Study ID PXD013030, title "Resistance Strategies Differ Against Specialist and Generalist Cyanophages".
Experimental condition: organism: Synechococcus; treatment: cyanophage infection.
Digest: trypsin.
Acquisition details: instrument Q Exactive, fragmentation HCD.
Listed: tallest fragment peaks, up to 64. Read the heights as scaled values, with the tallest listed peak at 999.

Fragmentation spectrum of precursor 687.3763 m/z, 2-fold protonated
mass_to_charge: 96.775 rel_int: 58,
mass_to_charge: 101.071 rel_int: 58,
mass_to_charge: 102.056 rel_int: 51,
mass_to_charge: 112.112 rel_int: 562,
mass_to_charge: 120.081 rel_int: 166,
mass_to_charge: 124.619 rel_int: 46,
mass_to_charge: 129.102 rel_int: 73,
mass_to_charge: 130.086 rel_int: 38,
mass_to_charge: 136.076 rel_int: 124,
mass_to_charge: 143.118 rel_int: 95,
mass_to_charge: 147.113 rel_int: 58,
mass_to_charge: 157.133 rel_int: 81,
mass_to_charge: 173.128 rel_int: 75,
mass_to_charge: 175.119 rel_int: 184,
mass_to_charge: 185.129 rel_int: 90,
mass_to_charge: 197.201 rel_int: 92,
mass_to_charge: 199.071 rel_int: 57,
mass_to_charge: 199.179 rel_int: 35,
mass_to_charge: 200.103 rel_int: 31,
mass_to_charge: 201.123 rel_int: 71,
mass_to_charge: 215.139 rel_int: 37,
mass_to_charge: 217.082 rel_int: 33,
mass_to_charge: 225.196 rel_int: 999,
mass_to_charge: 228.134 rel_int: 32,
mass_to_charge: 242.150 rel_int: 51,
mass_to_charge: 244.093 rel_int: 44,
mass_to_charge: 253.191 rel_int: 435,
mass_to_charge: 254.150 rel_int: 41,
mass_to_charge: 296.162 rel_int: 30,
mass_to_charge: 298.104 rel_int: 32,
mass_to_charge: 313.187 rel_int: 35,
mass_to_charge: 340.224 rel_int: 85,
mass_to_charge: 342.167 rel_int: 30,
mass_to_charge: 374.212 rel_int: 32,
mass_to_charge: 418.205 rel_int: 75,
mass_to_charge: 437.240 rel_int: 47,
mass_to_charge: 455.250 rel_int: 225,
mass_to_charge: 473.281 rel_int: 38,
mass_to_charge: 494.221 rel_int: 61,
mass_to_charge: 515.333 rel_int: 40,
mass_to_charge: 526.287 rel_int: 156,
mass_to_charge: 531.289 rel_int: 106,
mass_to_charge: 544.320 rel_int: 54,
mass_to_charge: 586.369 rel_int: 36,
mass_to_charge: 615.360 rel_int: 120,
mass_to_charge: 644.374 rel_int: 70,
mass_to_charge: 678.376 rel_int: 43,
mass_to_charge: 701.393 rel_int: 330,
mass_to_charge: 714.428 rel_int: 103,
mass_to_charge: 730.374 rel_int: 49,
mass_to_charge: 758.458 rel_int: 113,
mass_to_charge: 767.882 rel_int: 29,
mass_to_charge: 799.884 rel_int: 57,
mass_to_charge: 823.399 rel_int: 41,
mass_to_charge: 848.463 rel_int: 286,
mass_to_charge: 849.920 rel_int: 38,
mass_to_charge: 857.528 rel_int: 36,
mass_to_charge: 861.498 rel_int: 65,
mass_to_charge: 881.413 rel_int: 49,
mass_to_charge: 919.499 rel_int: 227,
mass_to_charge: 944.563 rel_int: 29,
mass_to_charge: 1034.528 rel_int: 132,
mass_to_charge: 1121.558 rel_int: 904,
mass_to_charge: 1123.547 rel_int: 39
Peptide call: [Delta:H(2)C(2)]-ILSDAFGLINER 85%
PTMs: an acetaldehyde adduct on the N-terminus
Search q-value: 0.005
Measured neutral mass: 1372.738 Da
Explained peaks:
* 102.06 = immonium E
* 112.11 = a1
* 120.08 = immonium F
* 173.13 = int. LS-CO
* 175.12 = y1
* 201.12 = int. LS
* 225.20 = a2
* 228.13 = int. IN
* 244.09 = int. NE
* 253.19 = b2
* 340.22 = b3
* 418.21 = y3
* 437.24 = b4-H2O
* 455.25 = b4
* 526.29 = b5
* 531.29 = y4
* 644.37 = y5
* 678.38 = p-H2O²⁺
* 701.39 = y6
* 730.37 = b7
* 848.46 = y7
* 919.50 = y8
* 1034.53 = y9
* 1121.56 = y10